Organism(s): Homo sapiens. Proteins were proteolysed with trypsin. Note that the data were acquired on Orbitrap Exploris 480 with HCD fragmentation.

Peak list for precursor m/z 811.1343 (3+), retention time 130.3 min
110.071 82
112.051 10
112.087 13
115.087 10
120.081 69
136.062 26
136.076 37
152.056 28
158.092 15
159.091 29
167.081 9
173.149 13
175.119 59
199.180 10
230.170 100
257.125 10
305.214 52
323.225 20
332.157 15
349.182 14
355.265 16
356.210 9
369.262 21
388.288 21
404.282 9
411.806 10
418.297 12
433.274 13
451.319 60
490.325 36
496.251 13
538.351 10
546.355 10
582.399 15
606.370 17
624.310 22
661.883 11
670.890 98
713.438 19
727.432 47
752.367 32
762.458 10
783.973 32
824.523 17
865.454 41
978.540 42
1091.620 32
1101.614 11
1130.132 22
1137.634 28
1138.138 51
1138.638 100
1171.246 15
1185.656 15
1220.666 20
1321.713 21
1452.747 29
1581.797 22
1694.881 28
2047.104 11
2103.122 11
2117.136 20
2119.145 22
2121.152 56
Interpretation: (+304.21)-K(+304.21)LEMTELLLQQFSSR (very strong)
PTMs: a TMTpro tag on the N-terminus and a TMTpro tag on K1; Formula: C96[13C]14H185N23[15N]4O31S; Calculated monoisotopic mass: 2430.3802 Da; Explained intensity: 46%; Bond coverage: 13 of 14; Measured neutral mass: 2430.381 Da; Order not fixed by the main ion series: none
Identified fragments: 112.087 -> immonium R-17; 120.081 -> immonium F; 158.092 -> y_1-17; 175.119 -> y_1; 257.125 -> internal QQ; 305.214 -> tag ion; 332.157 -> y_3-17; 349.182 -> y_3; 369.262 -> b_1^2+; 490.325 -> b_3^2+; 496.251 -> y_4; 606.370 -> b_5^2+; 624.310 -> y_5; 661.883 -> b_6-18^2+; 670.890 -> b_6^2+; 727.432 -> b_7^2+; 752.367 -> y_6; 783.973 -> b_8^2+; 865.454 -> y_7; 978.540 -> y_8; 1091.620 -> y_9; 1220.666 -> y_10; 1321.713 -> y_11; 1452.747 -> y_12; 1581.797 -> y_13; 1694.881 -> y_14